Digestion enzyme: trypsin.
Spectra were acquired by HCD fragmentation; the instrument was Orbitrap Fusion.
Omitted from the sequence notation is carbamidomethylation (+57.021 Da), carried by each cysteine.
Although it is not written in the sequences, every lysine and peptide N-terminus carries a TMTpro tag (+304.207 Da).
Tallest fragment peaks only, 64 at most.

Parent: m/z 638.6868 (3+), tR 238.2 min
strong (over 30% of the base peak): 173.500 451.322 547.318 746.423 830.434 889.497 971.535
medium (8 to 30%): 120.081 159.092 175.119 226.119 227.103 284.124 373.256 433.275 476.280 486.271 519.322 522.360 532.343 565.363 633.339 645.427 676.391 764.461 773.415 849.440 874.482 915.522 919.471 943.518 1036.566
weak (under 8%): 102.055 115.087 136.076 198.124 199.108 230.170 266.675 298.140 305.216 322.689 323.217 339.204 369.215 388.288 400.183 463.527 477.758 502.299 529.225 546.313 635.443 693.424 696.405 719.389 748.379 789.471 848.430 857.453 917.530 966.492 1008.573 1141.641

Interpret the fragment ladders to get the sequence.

The precursor has m/z 638.6868 and charge 3+, which gives a neutral mass of 1913.039 Da.

Take water plus a proton (19.018) as the start and read the y series from the C-terminus:
y1 175.119: +156.101 = R
y3 373.256: +198.137 = a mass that would fit V + V
y4 502.299: +129.043 = E
y5 633.339: +131.040 = M
y6 746.423: +113.084 = L/I
y7 874.482: +128.059 = Q
y8 971.535: +97.053 = P
y10 1141.641: +170.106 = possibly A + V, or G + L/I
Delta mass, final y ion to intact peptide (MH+): 772.40 = a gap that this step does not resolve

The b series goes from the N-terminus, and its starting value is a proton (1.007):
b2 476.280: +475.273 = possibly G + N, after taking off the terminal +304.21
b3 547.318: +71.038 = A
b5 773.415: +226.097 = possibly E + P
b6 830.434: +57.019 = G
b7 943.518: +113.084 = L/I

Reading, N- to C-terminus: [475.273]A[226.097]GLPQLME[198.137]R (unresolved stretches are given as masses). L = Leu or Ile.

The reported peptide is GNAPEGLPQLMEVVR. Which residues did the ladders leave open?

475.273 Da is [+304.2071]-GN, whose residues add up to 475.272.
226.097 Da is PE, whose residues add up to 226.095.
198.137 Da is VV, whose residues add up to 198.137.
Peptide mass: 1913.037 Da (calculated).

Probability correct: 0.99
Fragment ions:
y1 +R: 175.12
y3 +VV: 373.26
y4 +E: 502.30
y5 +M: 633.34
y6 +L: 746.42
y7 +Q: 874.48
y8 +P: 971.54
y8²⁺: 486.27
y10 +GL: 1141.64
b2 +GN: 476.28
b3 +A: 547.32
b5 +PE: 773.42
b6 +G: 830.43
b7 +L: 943.52
y7-NH3: 857.45
y8-NH3²⁺: 477.76
a3: 519.32
a7: 915.52
PQ-CO internal: 198.12
PE-CO internal: 199.11
PQ internal: 226.12
PE internal: 227.10
PEG internal: 284.12
APE internal: 298.14
LPQ internal: 339.20
imm E: 102.06
whole tag: 305.22